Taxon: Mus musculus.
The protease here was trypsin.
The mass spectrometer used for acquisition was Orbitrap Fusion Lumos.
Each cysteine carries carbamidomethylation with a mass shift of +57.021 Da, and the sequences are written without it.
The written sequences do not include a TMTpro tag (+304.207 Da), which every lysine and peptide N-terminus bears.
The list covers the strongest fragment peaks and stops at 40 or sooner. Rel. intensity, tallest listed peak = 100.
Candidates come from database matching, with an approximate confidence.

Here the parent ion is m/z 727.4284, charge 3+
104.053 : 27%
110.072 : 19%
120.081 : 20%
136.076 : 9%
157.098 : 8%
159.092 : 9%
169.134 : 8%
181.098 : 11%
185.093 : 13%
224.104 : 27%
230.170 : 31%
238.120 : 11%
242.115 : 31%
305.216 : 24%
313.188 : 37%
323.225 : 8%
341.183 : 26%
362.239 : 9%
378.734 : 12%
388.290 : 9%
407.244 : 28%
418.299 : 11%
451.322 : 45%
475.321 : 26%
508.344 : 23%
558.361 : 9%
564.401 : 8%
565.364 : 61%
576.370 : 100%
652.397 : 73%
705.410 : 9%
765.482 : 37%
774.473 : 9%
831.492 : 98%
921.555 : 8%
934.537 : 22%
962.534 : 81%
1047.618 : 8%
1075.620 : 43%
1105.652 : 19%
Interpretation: GLTPTGMLPSGVLSGGK
P(correct): 99%
Modifications: only the fixed ones
Chemical formula: C84[13C]14H168N20[15N]4O28S
Theoretical neutral mass: 2179.2532 Da
Precursor mass error: +4.7 ppm
Backbone bonds with an ion: 12 of 16
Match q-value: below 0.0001
Residues whose order the peaks leave open: P4-T5, P9-V12
Marked peaks:
576.370	b3
831.492	b6
962.534	b7
652.397	y4
565.364	y3
451.322	y1
1075.620	b8
765.482	y5
242.115	PSG internal
104.053	Imm-M
224.104	PSG-H2O internal
341.183	PSGV internal
475.321	b2
305.216	cleaved tag
508.344	y2
934.537	a7
1105.652	y9
185.093	PS internal
774.473	b5
362.239	b1
558.361	b3-H2O
157.098	GV internal
1047.618	a8